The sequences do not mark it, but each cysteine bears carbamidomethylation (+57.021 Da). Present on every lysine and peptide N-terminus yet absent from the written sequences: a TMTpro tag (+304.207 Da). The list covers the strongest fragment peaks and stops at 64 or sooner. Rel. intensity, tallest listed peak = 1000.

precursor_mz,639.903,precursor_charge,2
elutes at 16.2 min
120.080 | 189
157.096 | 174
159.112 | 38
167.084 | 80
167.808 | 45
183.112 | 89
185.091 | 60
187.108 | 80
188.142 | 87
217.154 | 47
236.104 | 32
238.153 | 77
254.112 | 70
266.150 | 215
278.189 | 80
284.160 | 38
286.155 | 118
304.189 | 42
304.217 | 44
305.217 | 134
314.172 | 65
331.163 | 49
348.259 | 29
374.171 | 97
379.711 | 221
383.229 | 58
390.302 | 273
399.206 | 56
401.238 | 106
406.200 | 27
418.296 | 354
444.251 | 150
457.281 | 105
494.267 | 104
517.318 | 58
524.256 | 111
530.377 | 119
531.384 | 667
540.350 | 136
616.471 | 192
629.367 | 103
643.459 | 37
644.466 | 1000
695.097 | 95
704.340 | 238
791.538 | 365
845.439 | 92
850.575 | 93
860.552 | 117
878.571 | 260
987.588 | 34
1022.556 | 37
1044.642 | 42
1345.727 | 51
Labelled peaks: y2 +VV (217.154); y3 +S (304.189); y4 +P (401.238); b1 +L (418.296); b2 +L (531.384); b3 +L (644.466); b4 +F (791.538); b5 +S (878.571); y4-H2O (383.229); b5-H2O (860.552); b7-H2O (1044.642); a1 (390.302); a3 (616.471); a5 (850.575); int(SP-CO) (157.096); int(SV-CO) (159.112); int(SP) (185.091); int(SV) (187.108); int(PSV-H2O) (266.150); int(PSV) (284.160); imm. F (120.080); tag ion (305.217)
Best candidate: LLLFSPSVV - high
Modifications: only the fixed ones; Molecular formula: C56[13C]7H104N10[15N]2O15; Matched intensity: 62%; Bonds covered: 7 of 8; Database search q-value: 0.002; Observed mass: 1277.791 Da

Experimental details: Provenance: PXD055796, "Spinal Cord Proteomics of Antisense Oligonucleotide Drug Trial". The specimen is from Homo sapiens. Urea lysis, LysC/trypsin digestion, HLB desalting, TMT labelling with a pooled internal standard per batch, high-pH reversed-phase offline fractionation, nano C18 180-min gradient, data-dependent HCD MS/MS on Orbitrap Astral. Sample conditions: run type: fraction series; material: spinal cord tissue; extract: high-pH reversed-phase peptide fraction; fraction: 43. Digestion of the proteins employed trypsin. Instrument: Orbitrap Astral, HCD.